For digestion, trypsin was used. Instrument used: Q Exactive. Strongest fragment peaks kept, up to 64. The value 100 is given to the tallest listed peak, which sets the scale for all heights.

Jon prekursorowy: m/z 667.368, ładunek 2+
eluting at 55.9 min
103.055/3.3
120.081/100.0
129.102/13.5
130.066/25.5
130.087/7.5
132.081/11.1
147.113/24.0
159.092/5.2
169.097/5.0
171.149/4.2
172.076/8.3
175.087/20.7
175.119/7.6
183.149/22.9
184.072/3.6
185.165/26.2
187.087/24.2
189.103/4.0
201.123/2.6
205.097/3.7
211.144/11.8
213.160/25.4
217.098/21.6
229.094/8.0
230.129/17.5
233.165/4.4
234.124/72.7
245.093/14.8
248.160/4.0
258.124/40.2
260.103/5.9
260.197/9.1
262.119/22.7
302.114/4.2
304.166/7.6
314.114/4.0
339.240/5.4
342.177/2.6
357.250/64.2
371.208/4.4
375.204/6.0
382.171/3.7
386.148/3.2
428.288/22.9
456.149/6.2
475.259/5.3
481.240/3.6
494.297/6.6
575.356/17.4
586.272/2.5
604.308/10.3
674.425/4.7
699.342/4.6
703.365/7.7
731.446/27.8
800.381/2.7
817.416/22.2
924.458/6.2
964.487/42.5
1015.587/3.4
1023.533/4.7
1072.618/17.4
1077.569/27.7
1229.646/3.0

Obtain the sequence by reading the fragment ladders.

The precursor has m/z 667.368 and charge 2+, which gives a neutral mass of 1332.721 Da.

y series (read from the C-terminus; start 19.018, water plus a proton):
y1 147.113: +128.095 = K
y2 260.197: +113.084 = L/I
y3 357.250: +97.053 = P
y4 428.288: +71.038 = A
y5 575.356: +147.068 = F
y6 674.425: +99.069 = V
y7 731.446: +57.021 = G
y? 1015.587: +284.141 = perhaps F + H, or Q + R (order unknown)
y? 1072.618: +57.031 = G
Delta mass, final y ion to intact peptide (MH+): 261.11 = perhaps F + N (order unknown)

What the steps support is <gap 261.11>G<gap 284.141>GVFAPLK; they leave the rest open. Read L as L or I.

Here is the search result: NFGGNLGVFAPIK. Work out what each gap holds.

NF weighs 261.111, for the gap of 261.11.
GNL weighs 284.148, for the gap of 284.141.
The whole peptide comes to 1332.719 Da, against 1332.721 measured.

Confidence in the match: 99%
Matched peaks: 120.081 is Imm-F | 129.102 is y1-H2O | 130.087 is y1-NH3 | 147.113 is y1 | 169.097 is internal-AP | 183.149 is internal-PI-CO | 205.097 is internal-FG | 211.144 is internal-PI | 229.094 is internal-GGN | 234.124 is a2 | 245.093 is b2-NH3 | 260.197 is y2 | 262.119 is b2 | 302.114 is b3-NH3 | 304.166 is internal-GVF | 339.240 is y3-H2O | 342.177 is internal-GGNL | 357.250 is y3 | 375.204 is internal-GVFA | 428.288 is y4 | 575.356 is y5 | 674.425 is y6 | 731.446 is y7 | 1015.587 is y10 | 1072.618 is y11
Another precursor seems to contribute: AWLFNVENSVR, 2+, precursor 667.85. Ions: 175.119 is y1 | 258.124 is b2 | 371.208 is b3 | 604.308 is y5 | 817.416 is y7 | 964.487 is y8 | 1077.569 is y9